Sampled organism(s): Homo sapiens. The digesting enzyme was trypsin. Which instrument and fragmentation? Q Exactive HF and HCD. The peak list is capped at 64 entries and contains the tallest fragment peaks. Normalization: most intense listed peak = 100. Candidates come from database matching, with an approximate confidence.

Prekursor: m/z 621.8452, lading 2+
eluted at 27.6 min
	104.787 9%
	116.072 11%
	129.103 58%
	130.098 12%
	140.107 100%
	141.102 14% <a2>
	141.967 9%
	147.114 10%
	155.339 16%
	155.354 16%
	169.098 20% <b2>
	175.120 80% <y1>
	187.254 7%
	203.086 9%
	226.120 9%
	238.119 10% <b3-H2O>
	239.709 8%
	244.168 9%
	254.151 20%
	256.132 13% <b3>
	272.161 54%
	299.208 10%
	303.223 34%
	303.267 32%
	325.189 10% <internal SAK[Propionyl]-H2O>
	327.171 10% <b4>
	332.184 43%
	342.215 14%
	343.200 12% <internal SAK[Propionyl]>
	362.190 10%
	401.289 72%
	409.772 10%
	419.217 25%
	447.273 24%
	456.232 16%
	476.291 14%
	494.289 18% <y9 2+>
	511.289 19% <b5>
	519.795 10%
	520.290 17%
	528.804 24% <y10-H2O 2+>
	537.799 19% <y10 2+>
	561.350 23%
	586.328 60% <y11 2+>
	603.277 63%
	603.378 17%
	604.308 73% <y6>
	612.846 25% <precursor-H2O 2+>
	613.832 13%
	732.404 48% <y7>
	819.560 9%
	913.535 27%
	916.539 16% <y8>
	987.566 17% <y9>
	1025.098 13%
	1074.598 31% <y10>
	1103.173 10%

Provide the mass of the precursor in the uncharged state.
1241.676 Da, calculated as (m/z − 1.00728) × 2.

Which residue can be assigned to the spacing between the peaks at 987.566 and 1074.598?
For a gap of 87.032, the match is serine (S), with residue mass 87.032.

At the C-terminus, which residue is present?
Residue: arginine (R).

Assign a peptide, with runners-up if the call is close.
#1 APSAK[Propionyl]KPSTGSR - good

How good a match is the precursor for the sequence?
A theoretical m/z of 621.8437 puts the error at +2.5 ppm.